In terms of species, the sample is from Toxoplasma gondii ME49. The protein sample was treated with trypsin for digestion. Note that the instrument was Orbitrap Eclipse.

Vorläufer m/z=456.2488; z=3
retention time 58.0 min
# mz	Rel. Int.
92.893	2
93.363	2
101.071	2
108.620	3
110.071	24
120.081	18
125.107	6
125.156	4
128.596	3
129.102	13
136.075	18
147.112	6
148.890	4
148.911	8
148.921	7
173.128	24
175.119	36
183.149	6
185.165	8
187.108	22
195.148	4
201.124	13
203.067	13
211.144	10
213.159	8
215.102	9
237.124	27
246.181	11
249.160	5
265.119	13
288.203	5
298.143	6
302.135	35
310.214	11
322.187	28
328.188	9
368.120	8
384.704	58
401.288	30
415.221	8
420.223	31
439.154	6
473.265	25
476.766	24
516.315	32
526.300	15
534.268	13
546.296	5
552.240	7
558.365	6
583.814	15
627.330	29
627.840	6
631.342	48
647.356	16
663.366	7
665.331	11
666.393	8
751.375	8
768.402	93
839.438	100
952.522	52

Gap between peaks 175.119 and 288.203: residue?
Taking the difference yields 113.084, in agreement with leucine or isoleucine (L/I), residue mass 113.084.

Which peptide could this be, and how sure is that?
LSDVLAHDDIIR (0.99)

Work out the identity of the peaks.
Imm-H at 110.07 | a2 at 173.13 | y1 at 175.12 | internal VL-CO at 185.17 | internal DV-CO at 187.11 | b2 at 201.12 | internal SD at 203.07 | internal VL at 213.16 | internal DV at 215.10 | y2 at 288.20 | b3-H2O at 298.14 | internal SDV at 302.14 | internal LAH at 322.19 | internal DVL at 328.19 | internal HDD at 368.12 | y6++ at 384.70 | y3 at 401.29 | b4 at 415.22 | y7++ at 420.22 | y8++ at 476.77 | y4 at 516.32 | y9++ at 526.30 | y10++ at 583.81 | y11++ at 627.33 | y5 at 631.34 | y6-NH3 at 751.38 | y6 at 768.40 | y7 at 839.44 | y8 at 952.52

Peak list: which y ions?
y1, y2, y3, y4, y5, y6, y7, y8, y9, y10 and y11.

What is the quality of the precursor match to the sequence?
With a calculated m/z of 456.2490, the error comes to -0.5 ppm.

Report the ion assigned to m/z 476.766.
What appears at m/z 476.766 is y8++, namely the last 8 residues (LAHDDIIR), charge 2+.

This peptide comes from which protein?
Replication factor C, subunit 5, putative (TGME49_213000, S8FBY4), residues 45 to 56.